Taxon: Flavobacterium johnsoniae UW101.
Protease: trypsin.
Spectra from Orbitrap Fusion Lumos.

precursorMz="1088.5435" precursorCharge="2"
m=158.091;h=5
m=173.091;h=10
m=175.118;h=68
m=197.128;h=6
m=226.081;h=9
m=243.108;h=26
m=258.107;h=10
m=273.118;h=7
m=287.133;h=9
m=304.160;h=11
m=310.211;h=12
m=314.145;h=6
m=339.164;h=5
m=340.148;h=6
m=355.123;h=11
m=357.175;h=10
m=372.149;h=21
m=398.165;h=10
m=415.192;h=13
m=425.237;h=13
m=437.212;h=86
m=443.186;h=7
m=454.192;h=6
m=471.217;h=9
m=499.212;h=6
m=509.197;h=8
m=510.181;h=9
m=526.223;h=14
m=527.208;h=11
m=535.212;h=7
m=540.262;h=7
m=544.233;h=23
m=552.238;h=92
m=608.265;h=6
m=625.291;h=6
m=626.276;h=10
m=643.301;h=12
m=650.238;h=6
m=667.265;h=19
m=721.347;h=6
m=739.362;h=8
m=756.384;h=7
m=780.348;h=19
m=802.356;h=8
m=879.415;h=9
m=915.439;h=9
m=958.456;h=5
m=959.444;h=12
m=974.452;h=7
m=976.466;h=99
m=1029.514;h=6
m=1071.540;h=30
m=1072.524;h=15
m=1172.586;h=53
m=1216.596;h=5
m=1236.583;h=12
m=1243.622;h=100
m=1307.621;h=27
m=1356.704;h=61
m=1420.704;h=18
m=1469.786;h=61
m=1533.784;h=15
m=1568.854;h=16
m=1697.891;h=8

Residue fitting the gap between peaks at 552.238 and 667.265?
Gap 115.027: aspartate (D), residue mass 115.027.

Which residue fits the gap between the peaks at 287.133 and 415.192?
Subtraction gives 128.059, which matches the residue mass of glutamine (Q) (128.059).

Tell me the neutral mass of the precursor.
Applying (m/z − 1.00728) × 2 yields 2175.072 Da.

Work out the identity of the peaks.
175.118 (y1 +R), 437.212 (y3 +FD), 552.238 (y4 +D), 667.265 (y5 +D), 780.348 (y6 +L), 879.415 (y7 +V), 976.466 (y8 +P), 1236.583 (y10 +M(+15.99)L), 1307.621 (y11 +A), 1420.704 (y12 +L), 1533.784 (y13 +L), 173.091 (b2 +TA), 287.133 (b3 +N), 415.192 (b4 +Q), 544.233 (b5 +E), 643.301 (b6 +V), 756.384 (b7 +L), 158.091 (y1-NH3), 273.118 (y2-NH3), 535.212 (y4-NH3), 650.238 (y5-NH3), 958.456 (y8-H2O), 959.444 (y8-NH3), 1071.540 (y9-H2O), 1072.524 (y9-NH3), 1172.586 (y10-CH4SO), 1243.622 (y11-CH4SO), 1356.704 (y12-CH4SO), 1469.786 (y13-CH4SO), 1568.854 (y14-CH4SO), 1697.891 (y15-CH4SO), 1029.514 (y18-NH3++), 398.165 (b4-NH3), 526.223 (b5-H2O), 527.208 (b5-NH3), 625.291 (b6-H2O), 626.276 (b6-NH3), 739.362 (b7-NH3), 197.128 (int. PV), 243.108 (int. NQ), 258.107 (int. QE), 310.211 (int. LPV), 314.145 (int. ANQ), 339.164 (int. QEV-H2O), 357.175 (int. QEV), 372.149 (int. NQE), 425.237 (int. PVLD), 443.186 (int. ANQE), 471.217 (int. NQEV), 540.262 (int. PVLDD)

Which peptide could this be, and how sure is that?
TANQEVLLAM(+15.99)LPVLDDFDR
Reliability: very high, 99%
Other candidates: none in contention

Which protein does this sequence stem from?
Protein GrpE (grpE, A5F9S4), residues 84 to 102.

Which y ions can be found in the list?
y1, y3, y4, y5, y6, y7, y8, y10, y11, y12 and y13.

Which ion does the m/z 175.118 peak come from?
The peak at m/z 175.118 belongs to y1, i.e. the last residue (R), charge 1+.